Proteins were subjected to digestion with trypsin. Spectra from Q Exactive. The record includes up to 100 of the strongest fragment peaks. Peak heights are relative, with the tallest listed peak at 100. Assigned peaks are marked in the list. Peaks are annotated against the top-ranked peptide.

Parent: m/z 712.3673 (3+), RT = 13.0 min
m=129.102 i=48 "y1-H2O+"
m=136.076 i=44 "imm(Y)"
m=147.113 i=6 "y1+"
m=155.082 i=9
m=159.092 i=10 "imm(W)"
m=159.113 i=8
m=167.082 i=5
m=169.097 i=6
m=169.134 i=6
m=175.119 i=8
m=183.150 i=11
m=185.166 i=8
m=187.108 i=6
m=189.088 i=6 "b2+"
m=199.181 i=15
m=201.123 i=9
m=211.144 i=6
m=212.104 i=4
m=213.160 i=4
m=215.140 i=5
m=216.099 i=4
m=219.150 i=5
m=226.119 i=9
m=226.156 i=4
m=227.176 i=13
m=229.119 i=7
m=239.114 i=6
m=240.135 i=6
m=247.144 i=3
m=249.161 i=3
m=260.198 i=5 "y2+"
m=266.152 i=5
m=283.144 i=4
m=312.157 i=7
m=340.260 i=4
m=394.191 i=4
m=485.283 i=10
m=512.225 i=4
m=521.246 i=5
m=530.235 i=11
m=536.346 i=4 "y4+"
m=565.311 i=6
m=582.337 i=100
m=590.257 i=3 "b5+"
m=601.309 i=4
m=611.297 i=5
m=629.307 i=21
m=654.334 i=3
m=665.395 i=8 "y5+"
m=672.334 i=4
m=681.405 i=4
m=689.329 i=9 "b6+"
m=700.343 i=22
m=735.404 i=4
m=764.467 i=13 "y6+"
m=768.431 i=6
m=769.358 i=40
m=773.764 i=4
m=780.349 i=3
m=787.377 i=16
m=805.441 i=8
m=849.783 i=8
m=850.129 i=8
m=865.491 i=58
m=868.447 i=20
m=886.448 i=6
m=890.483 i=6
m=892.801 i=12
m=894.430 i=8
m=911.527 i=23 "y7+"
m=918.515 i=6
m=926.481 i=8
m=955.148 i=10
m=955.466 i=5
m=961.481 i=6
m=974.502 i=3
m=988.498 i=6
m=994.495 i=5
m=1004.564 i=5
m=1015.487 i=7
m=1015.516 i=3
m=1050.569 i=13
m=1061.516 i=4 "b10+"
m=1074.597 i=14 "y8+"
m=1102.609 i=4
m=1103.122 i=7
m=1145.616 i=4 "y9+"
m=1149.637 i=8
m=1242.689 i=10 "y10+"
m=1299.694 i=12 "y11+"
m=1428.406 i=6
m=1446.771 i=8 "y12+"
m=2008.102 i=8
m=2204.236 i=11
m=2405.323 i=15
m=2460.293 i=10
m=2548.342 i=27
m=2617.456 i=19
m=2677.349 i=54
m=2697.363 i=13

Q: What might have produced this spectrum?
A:
1) TSSQWVFGPAYFVEYLIK (99%)

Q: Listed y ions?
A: y1, y2, y4, y5, y6, y7, y8, y9, y10, y11 and y12.